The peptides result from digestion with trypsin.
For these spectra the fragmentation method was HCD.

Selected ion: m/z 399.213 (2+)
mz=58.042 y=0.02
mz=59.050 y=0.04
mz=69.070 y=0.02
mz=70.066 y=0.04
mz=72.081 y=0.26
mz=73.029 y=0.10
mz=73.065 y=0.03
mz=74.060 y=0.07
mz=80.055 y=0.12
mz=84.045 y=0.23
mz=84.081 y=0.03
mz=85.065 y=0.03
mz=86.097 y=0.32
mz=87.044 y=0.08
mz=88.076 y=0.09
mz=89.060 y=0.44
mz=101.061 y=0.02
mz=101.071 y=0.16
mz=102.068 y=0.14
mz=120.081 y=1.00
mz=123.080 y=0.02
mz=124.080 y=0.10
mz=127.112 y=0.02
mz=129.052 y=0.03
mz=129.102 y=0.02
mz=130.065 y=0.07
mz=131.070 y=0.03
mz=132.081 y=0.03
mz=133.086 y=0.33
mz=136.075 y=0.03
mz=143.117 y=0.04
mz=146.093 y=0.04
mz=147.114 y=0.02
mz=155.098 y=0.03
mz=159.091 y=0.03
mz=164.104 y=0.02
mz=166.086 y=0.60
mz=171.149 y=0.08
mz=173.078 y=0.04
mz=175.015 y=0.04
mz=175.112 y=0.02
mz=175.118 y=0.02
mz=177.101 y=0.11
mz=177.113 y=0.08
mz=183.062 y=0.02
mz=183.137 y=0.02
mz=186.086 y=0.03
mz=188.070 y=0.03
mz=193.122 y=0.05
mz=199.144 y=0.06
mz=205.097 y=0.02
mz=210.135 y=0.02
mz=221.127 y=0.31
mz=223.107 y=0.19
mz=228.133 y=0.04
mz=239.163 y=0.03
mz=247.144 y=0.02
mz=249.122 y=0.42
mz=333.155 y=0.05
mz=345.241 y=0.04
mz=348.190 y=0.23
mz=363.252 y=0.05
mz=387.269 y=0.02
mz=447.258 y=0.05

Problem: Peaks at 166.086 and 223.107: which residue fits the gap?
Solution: Gap 57.021: glycine (G), residue mass 57.021.

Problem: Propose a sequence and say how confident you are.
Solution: TFVVQGF
Conf.: 95%
Next best: nothing close

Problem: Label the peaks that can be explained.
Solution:
72.081	Imm-V
74.060	a1
84.045	Imm-Q-NH3
101.071	Imm-Q
120.081	Imm-F
166.086	y1
171.149	int(VV-CO)
186.086	int(QG)
199.144	int(VV)
205.097	y2-H2O
221.127	a2
223.107	y2
228.133	int(VQ)
247.144	int(FV)
249.122	b2
333.155	y3-H2O
348.190	b3
447.258	b4

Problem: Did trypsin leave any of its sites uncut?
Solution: None were missed.

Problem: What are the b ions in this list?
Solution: b2, b3 and b4.